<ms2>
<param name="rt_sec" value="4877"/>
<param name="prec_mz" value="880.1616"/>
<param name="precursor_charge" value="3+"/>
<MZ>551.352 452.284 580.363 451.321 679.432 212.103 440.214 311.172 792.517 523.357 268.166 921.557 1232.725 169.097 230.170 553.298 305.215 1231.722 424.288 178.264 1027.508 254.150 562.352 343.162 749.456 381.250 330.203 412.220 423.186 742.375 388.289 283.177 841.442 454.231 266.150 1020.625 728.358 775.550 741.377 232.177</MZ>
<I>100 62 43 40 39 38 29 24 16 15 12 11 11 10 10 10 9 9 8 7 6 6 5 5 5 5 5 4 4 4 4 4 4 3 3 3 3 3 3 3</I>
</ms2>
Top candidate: ISAINDAGVGEPAVIPNVEIVEK(tmtpro)
Chance of being right: 90%
Modified residues: a TMTpro tag on K23
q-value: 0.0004
Protein: Titin (Ttn, A2ASS6)
Taxon: Mus musculus
Measured neutral mass: 2637.463 Da
Order not fixed by the main ion series: I1-G8, G10-E11, P12-I15, P16-N17
Peak assignments:
169.097	int PA
212.103	int PN
254.150	b3-H2O+
268.166	int PAV
305.215	cleaved tag
311.172	int PNV
343.162	int IND
381.250	int PAVI
440.214	int PNVE
451.321	y1+
553.298	int PNVEI
562.352	y2-H2O+
580.363	y2+
679.432	y3+
742.375	b8+
792.517	y4+
841.442	b9+
921.557	y5+
1020.625	y6+
1027.508	b11+
1231.722	y8+
1232.725	y8+ iso1

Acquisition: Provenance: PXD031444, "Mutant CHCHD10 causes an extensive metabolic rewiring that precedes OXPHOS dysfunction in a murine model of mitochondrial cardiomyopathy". Taxon: Mus musculus. Digestion was done with trypsin. Fragment spectra were generated by HCD and measured on Orbitrap Fusion Lumos.